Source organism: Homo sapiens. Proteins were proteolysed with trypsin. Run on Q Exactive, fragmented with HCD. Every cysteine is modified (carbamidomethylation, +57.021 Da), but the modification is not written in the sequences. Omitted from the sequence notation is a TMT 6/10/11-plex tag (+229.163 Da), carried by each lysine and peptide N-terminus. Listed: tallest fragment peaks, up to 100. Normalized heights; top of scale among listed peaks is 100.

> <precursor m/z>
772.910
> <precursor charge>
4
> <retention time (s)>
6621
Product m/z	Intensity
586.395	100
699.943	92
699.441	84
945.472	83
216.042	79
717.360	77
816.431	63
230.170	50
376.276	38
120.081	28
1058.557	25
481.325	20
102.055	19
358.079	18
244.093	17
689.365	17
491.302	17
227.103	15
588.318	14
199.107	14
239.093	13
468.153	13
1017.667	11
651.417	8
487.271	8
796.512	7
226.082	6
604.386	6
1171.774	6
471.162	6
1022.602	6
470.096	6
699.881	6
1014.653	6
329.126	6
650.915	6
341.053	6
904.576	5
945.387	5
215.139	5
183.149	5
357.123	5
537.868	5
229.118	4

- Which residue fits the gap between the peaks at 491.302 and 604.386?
  The residue matching the gap of 113.084 is leucine or isoleucine (L/I), residue mass 113.084.

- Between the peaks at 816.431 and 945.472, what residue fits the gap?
  The gap comes to 129.041. The residue that fits is glutamate (E), residue mass 129.043.

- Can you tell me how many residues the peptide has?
  19 residues long.

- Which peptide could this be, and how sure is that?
  QETEVELY[Phospho]NEFPEPIKLDK (99%)

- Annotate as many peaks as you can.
  m/z 102.055: immonium E
m/z 120.081: immonium F
m/z 199.107: internal-PE-CO
m/z 216.042: immonium Y(ph)
m/z 226.082: internal-NE-H2O
m/z 227.103: internal-PE
m/z 229.118: internal-EV
m/z 230.170: cleaved tag
m/z 244.093: internal-NE
m/z 329.126: internal-LY[Phospho]-CO
m/z 357.123: internal-LY[Phospho]
m/z 358.079: internal-Y[Phospho]N
m/z 376.276: y1
m/z 471.162: internal-LY[Phospho]N
m/z 481.325: y4^2+
m/z 487.271: b2
m/z 491.302: y2
m/z 537.868: y5^2+
m/z 586.395: y6^2+
m/z 588.318: b3
m/z 604.386: y3
m/z 650.915: y7^2+
m/z 651.417: y7^2+ iso1
m/z 689.365: a4
m/z 699.441: y8^2+
m/z 699.943: y8^2+ iso1
m/z 717.360: b4
m/z 796.512: internal-PIKLD
m/z 816.431: b5
m/z 945.472: b6
m/z 1058.557: b7
m/z 1171.774: y6

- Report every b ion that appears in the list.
  b2, b3, b4, b5, b6 and b7.

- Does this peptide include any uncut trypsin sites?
  Yes, 1; the enzyme did not cut after K16.

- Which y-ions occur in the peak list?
  y1, y2, y3, y4, y5, y6, y7 and y8.